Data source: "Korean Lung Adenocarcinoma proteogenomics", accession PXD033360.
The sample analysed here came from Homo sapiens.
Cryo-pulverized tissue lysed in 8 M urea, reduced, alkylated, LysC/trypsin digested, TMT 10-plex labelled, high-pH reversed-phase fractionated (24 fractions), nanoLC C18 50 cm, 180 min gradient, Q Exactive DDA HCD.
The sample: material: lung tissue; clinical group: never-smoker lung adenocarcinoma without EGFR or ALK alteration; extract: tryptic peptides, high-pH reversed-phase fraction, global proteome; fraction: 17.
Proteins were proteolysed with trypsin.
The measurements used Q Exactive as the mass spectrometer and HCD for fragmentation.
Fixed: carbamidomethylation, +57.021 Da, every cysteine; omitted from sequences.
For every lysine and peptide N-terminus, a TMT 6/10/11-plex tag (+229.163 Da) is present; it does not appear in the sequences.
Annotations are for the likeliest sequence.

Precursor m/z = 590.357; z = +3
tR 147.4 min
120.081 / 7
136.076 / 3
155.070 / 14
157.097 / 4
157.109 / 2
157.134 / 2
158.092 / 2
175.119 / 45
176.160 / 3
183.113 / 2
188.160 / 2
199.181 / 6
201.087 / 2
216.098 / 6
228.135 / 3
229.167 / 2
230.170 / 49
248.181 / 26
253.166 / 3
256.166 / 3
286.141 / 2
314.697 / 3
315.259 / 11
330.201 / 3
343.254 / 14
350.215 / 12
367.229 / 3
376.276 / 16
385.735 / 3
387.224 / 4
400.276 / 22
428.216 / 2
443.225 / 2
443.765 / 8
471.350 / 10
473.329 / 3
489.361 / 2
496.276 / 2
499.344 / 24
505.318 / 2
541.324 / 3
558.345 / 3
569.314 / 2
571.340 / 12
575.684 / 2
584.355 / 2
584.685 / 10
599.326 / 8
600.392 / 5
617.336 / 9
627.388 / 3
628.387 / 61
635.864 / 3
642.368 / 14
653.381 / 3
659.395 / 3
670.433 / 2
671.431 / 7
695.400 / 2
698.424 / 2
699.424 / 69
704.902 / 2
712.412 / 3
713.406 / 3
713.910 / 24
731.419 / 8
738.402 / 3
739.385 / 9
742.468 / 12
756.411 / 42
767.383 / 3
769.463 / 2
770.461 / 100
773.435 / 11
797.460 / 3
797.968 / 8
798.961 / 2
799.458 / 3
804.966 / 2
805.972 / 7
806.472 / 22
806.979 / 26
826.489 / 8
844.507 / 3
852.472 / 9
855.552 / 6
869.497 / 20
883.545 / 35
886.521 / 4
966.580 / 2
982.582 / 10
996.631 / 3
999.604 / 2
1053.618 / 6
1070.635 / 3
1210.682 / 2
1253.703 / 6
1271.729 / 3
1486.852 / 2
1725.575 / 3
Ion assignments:
175.119	y1
558.345	y4
659.395	y5
330.201	y5^2+
773.435	y6
387.224	y6^2+
886.521	y7
443.765	y7^2+
999.604	y8
1070.635	y9
571.340	y10^2+
635.864	y11^2+
713.910	y13^2+
343.254	b1
400.276	b2
499.344	b3
628.387	b4
699.424	b5
770.461	b6
883.545	b7
996.631	b8
157.109	y1-H2O
158.092	y1-NH3
541.324	y4-NH3
642.368	y5-NH3
756.411	y6-NH3
869.497	y7-NH3
982.582	y8-NH3
1053.618	y9-NH3
1253.703	y11-NH3
704.902	y13-H2O^2+
315.259	a1
471.350	a3
600.392	a4
671.431	a5
742.468	a6
855.552	a7
584.355	parent-H2O^3+
584.685	parent-NH3^3+
157.097	int(GV)
201.087	int(EA)
216.098	int(NT)
228.135	int(IN)
256.166	int(AAL)
286.141	int(GVE)
443.225	int(INTN)
230.170	tag ion
Putative peptide: LGVEAALINTNLRR (99%)
Mods: only the fixed ones | Calculated mass: 1768.0522 Da | Bond coverage: 11 of 13 | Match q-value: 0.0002 | Protein: Long-chain fatty acid transport protein 4 (SLC27A4, Q6P1M0) | Position in protein: 149-162 | Species: Homo sapiens